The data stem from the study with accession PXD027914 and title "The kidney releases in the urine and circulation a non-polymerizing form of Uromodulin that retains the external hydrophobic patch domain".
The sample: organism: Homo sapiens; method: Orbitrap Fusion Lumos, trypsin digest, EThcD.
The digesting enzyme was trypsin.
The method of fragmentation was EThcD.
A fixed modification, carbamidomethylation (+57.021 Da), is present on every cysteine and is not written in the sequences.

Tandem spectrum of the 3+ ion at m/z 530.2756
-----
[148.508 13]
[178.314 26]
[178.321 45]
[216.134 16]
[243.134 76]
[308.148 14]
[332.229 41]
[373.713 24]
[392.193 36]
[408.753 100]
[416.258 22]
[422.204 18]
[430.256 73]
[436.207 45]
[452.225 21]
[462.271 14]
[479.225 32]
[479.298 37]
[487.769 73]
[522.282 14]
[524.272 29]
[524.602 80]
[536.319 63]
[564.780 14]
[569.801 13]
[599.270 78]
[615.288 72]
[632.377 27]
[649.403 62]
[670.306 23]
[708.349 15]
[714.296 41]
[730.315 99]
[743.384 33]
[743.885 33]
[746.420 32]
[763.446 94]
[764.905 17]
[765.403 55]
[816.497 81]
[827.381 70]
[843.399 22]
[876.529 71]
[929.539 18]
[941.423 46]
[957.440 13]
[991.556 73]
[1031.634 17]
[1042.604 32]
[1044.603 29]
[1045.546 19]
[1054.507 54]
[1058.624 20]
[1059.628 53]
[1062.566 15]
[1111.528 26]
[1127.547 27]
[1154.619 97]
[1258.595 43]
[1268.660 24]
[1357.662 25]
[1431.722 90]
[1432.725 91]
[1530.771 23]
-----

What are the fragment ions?
- y3 +NYR, 452.225
- y4 +Y, 615.288
- y4++, 308.148
- y5 +D, 730.315
- y6 +L, 843.399
- y6++, 422.204
- y7 +N, 957.440
- y7++, 479.225
- y9 +GL, 1127.547
- z3 +NYR, 436.207
- z4 +Y, 599.270
- z5 +D, 714.296
- z6 +L, 827.381
- z7 +N, 941.423
- z8 +L, 1054.507
- z9 +G, 1111.528
- z10 +F, 1258.595
- z11 +V, 1357.662
- z12++ +K, 743.384
- b2 +SK, 216.134
- b4 +VF, 462.271
- b6 +GL, 632.377
- b7 +N, 746.420
- b7++, 373.713
- b8++ +L, 430.256
- b9++ +D, 487.769
- c3 +SKV, 332.229
- c4 +F, 479.298
- c5 +G, 536.319
- c6 +L, 649.403
- c7 +N, 763.446
- c8 +L, 876.529
- c9 +D, 991.556
- c10 +Y, 1154.619
- c11 +N, 1268.660
- c12 +Y, 1431.722
- precursor-H2O+++, 524.272
- precursor-NH3+++, 524.602
- z12++ 13C, 743.885
- c12 13C, 1432.725

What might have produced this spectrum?
SKVFGLNLDYNYR
Match confidence: secure, 99%
Other possibilities: n/a

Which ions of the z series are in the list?
z3, z4, z5, z6, z7, z8, z9, z10, z11 and z12.

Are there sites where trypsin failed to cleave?
Yes; the enzyme missed 1, after K2.

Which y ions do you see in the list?
y3, y4, y5, y6, y7 and y9.